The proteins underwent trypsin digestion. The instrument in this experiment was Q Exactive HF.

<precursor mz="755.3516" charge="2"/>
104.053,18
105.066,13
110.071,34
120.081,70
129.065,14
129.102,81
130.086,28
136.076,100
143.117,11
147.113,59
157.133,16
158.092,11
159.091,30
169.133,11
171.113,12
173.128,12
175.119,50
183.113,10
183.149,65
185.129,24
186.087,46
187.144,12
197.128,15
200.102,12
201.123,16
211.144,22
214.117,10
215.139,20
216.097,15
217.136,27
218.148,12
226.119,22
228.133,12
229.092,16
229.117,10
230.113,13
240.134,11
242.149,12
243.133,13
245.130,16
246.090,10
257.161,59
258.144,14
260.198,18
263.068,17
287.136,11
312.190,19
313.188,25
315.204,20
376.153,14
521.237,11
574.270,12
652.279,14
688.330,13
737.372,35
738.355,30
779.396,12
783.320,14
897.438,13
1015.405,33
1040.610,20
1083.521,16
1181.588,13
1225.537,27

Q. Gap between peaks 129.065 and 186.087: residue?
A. The residue matching the gap of 57.022 is glycine (G), residue mass 57.021.

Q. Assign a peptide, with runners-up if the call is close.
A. AGGVPITMMMNMEK
Match confidence: 99%
Alternative assignments: n/a

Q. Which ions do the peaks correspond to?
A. y1-H2O (129.102); y1 (147.113); b3 (186.087); y8 (1015.405); y1-NH3 (130.086); y10 (1225.537); imm M (104.053); b2 (129.065); y6 (783.320); y5 (652.279); y2-H2O (258.144); a3 (158.092); y4 (521.237)

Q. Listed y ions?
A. y1, y4, y5, y6, y8 and y10.

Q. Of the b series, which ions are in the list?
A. b2 and b3.